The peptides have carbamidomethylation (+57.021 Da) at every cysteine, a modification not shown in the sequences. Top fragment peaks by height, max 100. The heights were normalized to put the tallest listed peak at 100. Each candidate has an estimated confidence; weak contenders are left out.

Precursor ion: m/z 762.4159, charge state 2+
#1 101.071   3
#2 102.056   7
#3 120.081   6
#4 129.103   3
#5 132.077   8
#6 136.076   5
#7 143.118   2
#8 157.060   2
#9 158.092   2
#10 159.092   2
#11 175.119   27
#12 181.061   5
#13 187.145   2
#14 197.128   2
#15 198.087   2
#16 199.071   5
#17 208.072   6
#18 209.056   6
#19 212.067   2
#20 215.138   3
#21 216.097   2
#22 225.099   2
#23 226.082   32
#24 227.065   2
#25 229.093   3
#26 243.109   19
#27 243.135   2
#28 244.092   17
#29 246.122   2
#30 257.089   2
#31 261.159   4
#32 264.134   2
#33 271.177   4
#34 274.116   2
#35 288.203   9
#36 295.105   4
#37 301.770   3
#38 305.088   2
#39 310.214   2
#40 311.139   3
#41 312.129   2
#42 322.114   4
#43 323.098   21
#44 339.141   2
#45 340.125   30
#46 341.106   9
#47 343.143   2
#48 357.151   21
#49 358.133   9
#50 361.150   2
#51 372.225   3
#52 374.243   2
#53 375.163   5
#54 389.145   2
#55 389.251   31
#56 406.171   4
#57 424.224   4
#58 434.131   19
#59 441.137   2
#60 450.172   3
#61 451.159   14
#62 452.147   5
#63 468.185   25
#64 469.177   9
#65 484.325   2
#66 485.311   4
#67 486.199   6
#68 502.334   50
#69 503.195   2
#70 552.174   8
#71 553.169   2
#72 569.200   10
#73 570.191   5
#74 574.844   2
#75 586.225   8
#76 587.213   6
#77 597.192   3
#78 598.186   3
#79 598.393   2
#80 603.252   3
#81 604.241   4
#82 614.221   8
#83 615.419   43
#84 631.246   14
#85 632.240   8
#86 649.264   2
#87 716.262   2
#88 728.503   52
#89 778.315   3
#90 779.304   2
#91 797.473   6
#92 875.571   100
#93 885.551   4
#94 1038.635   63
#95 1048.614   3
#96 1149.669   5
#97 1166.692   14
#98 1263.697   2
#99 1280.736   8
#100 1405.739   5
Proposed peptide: ENNQYFLILTLR - 99%
Mods: none
Monoisotopic mass: 1522.8144 Da
Intensity explained: 73%
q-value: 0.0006
Protein's organism: Arabidopsis thaliana
Ions assigned: 101.071 (imm. Q), 102.056 (a1), 120.081 (imm. F), 136.076 (imm. Y), 158.092 (y1-NH3), 175.119 (y1), 187.145 (internal LT-CO), 197.128 (internal LT-H2O), 215.138 (internal LT), 216.097 (a2), 226.082 (b2-H2O), 227.065 (b2-NH3), 229.093 (internal NN), 243.109 (internal NQ), 244.092 (b2), 261.159 (internal FL), 271.177 (y2-NH3), 288.203 (y2), 311.139 (internal YF), 340.125 (b3-H2O), 341.106 (b3-NH3), 357.151 (internal NNQ), 358.133 (b3), 372.225 (y3-NH3), 374.243 (internal FLI), 389.251 (y3), 406.171 (internal NQY), 424.224 (internal YFL), 468.185 (b4-H2O), 484.325 (y4-H2O), 485.311 (y4-NH3), 486.199 (b4), 502.334 (y4), 574.844 (y9-H2O++), 598.393 (y5-NH3), 615.419 (y5), 631.246 (b5-H2O), 649.264 (b5), 728.503 (y6), 778.315 (b6-H2O), 779.304 (b6-NH3), 875.571 (y7), 1038.635 (y8), 1149.669 (y9-NH3), 1166.692 (y9), 1280.736 (y10)

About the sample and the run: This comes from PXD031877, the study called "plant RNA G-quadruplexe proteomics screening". Sample: Arabidopsis thaliana. Recorded for this sample: material: 7-day-old seedling lysate. Digestion protease: trypsin. The instrument used was Q Exactive HF-X.